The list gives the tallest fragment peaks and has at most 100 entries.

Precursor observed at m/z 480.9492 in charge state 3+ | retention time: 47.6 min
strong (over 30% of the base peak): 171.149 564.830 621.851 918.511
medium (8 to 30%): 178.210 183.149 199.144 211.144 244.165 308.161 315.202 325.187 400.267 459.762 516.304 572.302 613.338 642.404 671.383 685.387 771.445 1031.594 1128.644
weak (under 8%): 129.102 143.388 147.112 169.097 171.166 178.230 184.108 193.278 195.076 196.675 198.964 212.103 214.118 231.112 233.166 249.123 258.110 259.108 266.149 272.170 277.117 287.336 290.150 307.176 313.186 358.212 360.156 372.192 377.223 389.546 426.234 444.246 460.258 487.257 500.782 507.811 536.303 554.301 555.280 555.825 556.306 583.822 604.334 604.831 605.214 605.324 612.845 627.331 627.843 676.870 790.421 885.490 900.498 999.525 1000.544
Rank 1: VVNPLFEK(gg)RPK - 99%
Molecular formula: C66H109N19O17
Precursor mass error: +0.6 ppm
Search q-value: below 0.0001
Species: Homo sapiens
Neutral mass: 1439.826 Da
Peak labels:
129.102	y1-18
147.112	y1
171.149	a2
183.149	int PL-28
184.108	int NP-28
199.144	b2
211.144	int PL
212.103	int NP
214.118	int VN
244.165	y2
249.123	int FE-28
259.108	int FE-18
277.117	int FE
313.186	b3
325.187	int NPL
358.212	int PLF
377.223	y5-18^2
400.267	y3
459.762	y6^2
487.257	int PLFE
516.304	y7^2
555.825	y8-18^2
564.830	y8^2
612.845	y9-18^2
613.338	y9-17^2
621.851	y9^2
642.404	y4
671.383	y10^2
771.445	y5
885.490	int PLFEK(gg)R
900.498	y6-18
918.511	y6
1031.594	y7
1128.644	y8

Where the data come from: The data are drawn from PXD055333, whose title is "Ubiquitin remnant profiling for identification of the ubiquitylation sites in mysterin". The sample derives from Homo sapiens. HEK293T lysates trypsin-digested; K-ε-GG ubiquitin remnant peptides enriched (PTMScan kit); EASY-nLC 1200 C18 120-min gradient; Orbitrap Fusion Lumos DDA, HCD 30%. Experimental condition: strain: HEK293T; material: cells; genotype: mysterin wild type overexpression; extract: K-ε-GG ubiquitin remnant peptide enrichment. Proteolysis: trypsin. Acquired on Orbitrap Fusion Lumos with HCD.